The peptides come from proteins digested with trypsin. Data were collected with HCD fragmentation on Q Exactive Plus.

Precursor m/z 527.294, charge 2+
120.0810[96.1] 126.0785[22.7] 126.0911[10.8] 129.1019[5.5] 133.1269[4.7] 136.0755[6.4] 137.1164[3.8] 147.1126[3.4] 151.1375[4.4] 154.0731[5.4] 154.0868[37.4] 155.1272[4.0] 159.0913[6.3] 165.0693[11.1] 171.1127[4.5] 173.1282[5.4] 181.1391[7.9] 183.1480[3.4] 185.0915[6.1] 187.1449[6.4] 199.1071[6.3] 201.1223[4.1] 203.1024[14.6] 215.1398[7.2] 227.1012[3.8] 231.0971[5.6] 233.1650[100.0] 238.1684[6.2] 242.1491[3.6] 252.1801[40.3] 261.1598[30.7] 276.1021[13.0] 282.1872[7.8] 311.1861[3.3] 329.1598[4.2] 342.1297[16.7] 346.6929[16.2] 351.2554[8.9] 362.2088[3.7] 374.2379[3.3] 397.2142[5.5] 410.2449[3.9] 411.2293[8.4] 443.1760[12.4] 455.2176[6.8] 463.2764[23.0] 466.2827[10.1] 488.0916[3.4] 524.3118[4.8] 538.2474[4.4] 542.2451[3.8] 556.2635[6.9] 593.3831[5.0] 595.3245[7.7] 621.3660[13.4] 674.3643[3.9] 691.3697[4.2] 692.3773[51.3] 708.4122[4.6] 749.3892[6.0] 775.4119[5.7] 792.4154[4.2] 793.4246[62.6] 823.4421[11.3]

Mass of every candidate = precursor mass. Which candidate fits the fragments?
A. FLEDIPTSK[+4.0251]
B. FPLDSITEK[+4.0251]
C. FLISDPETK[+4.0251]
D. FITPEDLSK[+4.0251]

The answer is D.

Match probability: 99%
Peak assignments: 151.1375 -> y1 | 238.1684 -> y2 | 351.2554 -> y3 | 466.2827 -> y4 | 595.3245 -> y5 | 692.3773 -> y6 | 346.6929 -> y6 2+ | 793.4246 -> y7 | 397.2142 -> y7 2+ | 261.1598 -> b2 | 362.2088 -> b3 | 133.1269 -> y1-H2O | 674.3643 -> y6-H2O | 775.4119 -> y7-H2O | 233.1650 -> a2 | 171.1127 -> int TP-CO | 173.1282 -> int LS-CO | 187.1449 -> int IT-CO | 199.1071 -> int TP | 201.1223 -> int LS | 215.1398 -> int IT | 227.1012 -> int PE | 342.1297 -> int PED | 443.1760 -> int TPED | 455.2176 -> int PEDL | 542.2451 -> int PEDLS | 120.0810 -> F immonium